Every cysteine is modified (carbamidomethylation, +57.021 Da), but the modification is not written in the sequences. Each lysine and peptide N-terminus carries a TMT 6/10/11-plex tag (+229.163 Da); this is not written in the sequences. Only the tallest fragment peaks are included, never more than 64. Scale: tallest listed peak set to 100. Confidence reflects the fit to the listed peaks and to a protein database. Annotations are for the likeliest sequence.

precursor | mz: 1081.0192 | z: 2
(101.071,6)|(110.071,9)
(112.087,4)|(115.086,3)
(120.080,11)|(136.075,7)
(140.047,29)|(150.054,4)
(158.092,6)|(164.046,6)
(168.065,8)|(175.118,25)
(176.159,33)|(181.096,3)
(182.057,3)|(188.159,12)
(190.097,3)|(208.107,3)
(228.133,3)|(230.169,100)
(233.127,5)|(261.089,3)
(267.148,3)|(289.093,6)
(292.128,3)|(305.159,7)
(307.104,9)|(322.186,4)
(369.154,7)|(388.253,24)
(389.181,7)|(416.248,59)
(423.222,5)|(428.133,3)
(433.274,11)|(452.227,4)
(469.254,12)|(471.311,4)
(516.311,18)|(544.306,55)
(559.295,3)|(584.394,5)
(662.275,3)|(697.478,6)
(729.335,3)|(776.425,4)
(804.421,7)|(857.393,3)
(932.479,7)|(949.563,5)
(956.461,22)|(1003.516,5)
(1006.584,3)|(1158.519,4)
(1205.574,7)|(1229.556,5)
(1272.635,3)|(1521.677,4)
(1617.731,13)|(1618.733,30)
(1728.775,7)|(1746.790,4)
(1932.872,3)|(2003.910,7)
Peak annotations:
- y_1 +R, 175.12
- y_2 +F, 322.19
- y_3 +F, 469.25
- y_5 +ME, 729.34
- y_6 +Q, 857.39
- y_7 +V, 956.46
- y_9 +SD, 1158.52
- y_10 +A, 1229.56
- y_13 +PYQ, 1617.73
- b_1 +W, 416.25
- b_2 +Q, 544.31
- b_4 +PY, 804.42
- b_5 +Q, 932.48
- b_6 +A, 1003.52
- b_8 +SD, 1205.57
- y_1-NH3, 158.09
- y_2-NH3, 305.16
- y_3-NH3, 452.23
- y_14-NH3, 1728.78
- a_1, 388.25
- a_2, 516.31
- a_4, 776.43
- internal VQ, 228.13
- internal ME, 261.09
- internal YQ, 292.13
- internal QPY, 389.18
- internal PYQASD, 662.28
- Imm-Q, 101.07
- Imm-R-NH3, 112.09
- Imm-F, 120.08
- Imm-Y, 136.08
- cleaved tag, 230.17
Shortlist: {"WQPYQASDVQMEFFR": 0.99}
Chemical formula: C97[13C]4H142N23[15N]O27S; Calculated monoisotopic mass: 2160.0302 Da; Backbone bonds with an ion: 11 of 14; Protein match: Dolichyl-diphosphooligosaccharide--protein glycosyltransferase 48 kDa subunit (NEMVEDRAFT_v1g186036, A7S5W3); Protein's organism: Nematostella vectensis; Order taken from the database: P3-Y4, S7-D8, M11-E12

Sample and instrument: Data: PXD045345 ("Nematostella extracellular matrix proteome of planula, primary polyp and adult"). Derived from Nematostella vectensis. Experimental condition: material: decellularized mesoglea (extracellular matrix). The protease here was trypsin. The measurements were made on Q Exactive.